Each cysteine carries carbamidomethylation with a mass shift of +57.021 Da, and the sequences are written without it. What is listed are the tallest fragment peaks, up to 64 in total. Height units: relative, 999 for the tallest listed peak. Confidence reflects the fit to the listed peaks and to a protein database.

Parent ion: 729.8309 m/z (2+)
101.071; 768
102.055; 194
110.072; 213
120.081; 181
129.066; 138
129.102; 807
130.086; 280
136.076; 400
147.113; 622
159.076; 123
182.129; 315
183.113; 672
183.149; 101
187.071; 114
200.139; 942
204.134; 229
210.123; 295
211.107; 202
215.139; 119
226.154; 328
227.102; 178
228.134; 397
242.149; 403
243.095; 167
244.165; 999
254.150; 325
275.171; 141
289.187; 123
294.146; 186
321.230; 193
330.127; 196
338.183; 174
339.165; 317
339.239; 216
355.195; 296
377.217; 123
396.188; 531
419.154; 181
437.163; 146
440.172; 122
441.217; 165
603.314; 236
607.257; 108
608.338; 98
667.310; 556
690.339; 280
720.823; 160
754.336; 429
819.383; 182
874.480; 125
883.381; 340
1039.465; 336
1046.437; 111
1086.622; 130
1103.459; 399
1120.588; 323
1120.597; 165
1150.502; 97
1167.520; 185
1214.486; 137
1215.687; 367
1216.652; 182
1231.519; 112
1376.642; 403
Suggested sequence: QVQGYESPEFM[+15.9949]K, probability 99%
Modified residues: oxidation on M11 | Calculated monoisotopic mass: 1457.6497 Da | Error: -1.7 ppm | Cleavages seen: 9 of 11 | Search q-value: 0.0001 | Protein: Macrophage-capping protein (capgb, A0A8M9PW43) | Protein positions: 113-124 | Species: Danio rerio | Stretches of unproven order: Q1-V2, P8-E9
Peaks accounted for:
| m/z | ion |
|---|---|
| 101.071 | a(1) |
| 102.055 | imm. E |
| 120.081 | imm. F |
| 129.102 | y(1)-H2O |
| 130.086 | y(1)-NH3 |
| 136.076 | imm. Y |
| 147.113 | y(1) |
| 200.139 | a(2) |
| 210.123 | b(2)-H2O |
| 211.107 | b(2)-NH3 |
| 227.102 | internal-PE |
| 228.134 | b(2) |
| 294.146 | y(2) |
| 338.183 | b(3)-H2O |
| 339.165 | b(3)-NH3 |
| 377.217 | y(3)-CH4SO |
| 396.188 | b(4)-NH3 |
| 437.163 | internal-GYES |
| 441.217 | y(3) |
| 603.314 | y(5)-CH4SO |
| 607.257 | y(10)-H2O^2+ |
| 667.310 | y(5) |
| 690.339 | y(6)-CH4SO |
| 720.823 | p-H2O^2+ |
| 754.336 | y(6) |
| 819.383 | y(7)-CH4SO |
| 883.381 | y(7) |
| 1039.465 | y(9)-CH4SO |
| 1046.437 | y(8) |
| 1103.459 | y(9) |
| 1167.520 | y(10)-CH4SO |
| 1214.486 | y(10)-NH3 |
| 1231.519 | y(10) |

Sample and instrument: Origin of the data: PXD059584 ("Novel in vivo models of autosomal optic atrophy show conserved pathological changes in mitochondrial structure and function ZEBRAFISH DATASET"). The sample is from Danio rerio. Recorded for this sample: material: larval heads. The proteins underwent trypsin digestion. Spectrometer: Q Exactive. Fragment m/z values are singly charged equivalents where a charge could be assigned, and as recorded otherwise.